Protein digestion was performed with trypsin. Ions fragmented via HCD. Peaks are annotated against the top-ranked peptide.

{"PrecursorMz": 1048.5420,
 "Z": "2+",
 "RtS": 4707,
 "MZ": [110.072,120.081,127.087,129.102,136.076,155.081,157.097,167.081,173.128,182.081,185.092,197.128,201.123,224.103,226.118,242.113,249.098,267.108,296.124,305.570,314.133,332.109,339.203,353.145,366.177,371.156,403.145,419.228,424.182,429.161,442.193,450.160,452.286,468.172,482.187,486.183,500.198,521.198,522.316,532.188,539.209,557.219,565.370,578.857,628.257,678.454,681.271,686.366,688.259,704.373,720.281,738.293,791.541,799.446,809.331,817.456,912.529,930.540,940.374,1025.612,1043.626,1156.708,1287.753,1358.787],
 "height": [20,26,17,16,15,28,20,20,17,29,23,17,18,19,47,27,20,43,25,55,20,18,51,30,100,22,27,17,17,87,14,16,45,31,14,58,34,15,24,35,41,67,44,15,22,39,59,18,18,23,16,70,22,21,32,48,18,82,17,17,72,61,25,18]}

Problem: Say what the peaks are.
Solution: 182.081 -> y1 | 681.271 -> y6 | 738.293 -> y7 | 809.331 -> y8 | 940.374 -> y9 | 267.108 -> b2 | 366.177 -> b3 | 704.373 -> b6 | 817.456 -> b7 | 930.540 -> b8 | 1043.626 -> b9 | 522.316 -> b9^2 | 1156.708 -> b10 | 578.857 -> b10^2 | 1287.753 -> b11 | 1358.787 -> b12 | 720.281 -> y7-H2O | 249.098 -> b2-H2O | 686.366 -> b6-H2O | 799.446 -> b7-H2O | 912.529 -> b8-H2O | 1025.612 -> b9-H2O | 127.087 -> int(GP-CO) | 155.081 -> int(GP) | 157.097 -> int(PS-CO) | 167.081 -> int(PS-H2O) | 185.092 -> int(PS) | 197.128 -> int(VP) | 224.103 -> int(GPS-H2O) | 226.118 -> int(PQ) | 242.113 -> int(GPS) | 296.124 -> int(PSE-H2O) | 314.133 -> int(PSE) | 332.109 -> int(SED) | 339.203 -> int(PQL) | 371.156 -> int(GPSE) | 403.145 -> int(SEDA) | 429.161 -> int(PSED) | 452.286 -> int(PQLL) | 500.198 -> int(PSEDA) | 565.370 -> int(PQLLL) | 678.454 -> int(PQLLLL) | 110.072 -> imm. H | 136.076 -> imm. Y

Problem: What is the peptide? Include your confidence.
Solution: EHVPQLLLLLMAGPSEDAY
Certainty: firm
Runners-up: n/a

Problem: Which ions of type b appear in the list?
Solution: b2, b3, b6, b7, b8, b9, b10, b11 and b12.

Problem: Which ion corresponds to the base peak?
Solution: The peak at m/z 366.177 is b3: the first 3 residues (EHV), charge 1+.